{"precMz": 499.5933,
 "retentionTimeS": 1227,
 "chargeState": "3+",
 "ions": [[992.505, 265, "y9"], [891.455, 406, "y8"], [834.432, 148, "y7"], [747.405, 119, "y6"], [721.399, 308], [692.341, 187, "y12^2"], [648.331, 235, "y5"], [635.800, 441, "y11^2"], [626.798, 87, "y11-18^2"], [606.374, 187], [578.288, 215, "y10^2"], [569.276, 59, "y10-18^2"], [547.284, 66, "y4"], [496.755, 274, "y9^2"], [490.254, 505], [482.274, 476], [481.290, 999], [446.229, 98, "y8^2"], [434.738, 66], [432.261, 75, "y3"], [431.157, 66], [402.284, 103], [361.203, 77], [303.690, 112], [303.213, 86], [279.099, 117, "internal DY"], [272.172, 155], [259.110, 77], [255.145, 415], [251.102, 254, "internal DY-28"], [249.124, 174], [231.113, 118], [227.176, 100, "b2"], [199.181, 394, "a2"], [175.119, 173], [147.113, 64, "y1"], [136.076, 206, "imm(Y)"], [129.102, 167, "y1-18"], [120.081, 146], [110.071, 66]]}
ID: LLDYTGSVTDREK (confident, 99%)
Modifications: none
Elemental formula: C64H105N17O24
Calculated monoisotopic mass: 1495.7518 Da
Precursor mass error: +4.2 ppm
Bond coverage: 11 of 12
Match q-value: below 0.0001

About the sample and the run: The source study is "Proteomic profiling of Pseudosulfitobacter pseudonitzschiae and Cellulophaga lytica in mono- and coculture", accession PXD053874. Species listed for the study: Cellulophaga lytica and Pseudosulfitobacter pseudonitzschiae. Digestion: trypsin. Precursors were fragmented using HCD; instrument: Orbitrap Exploris 480.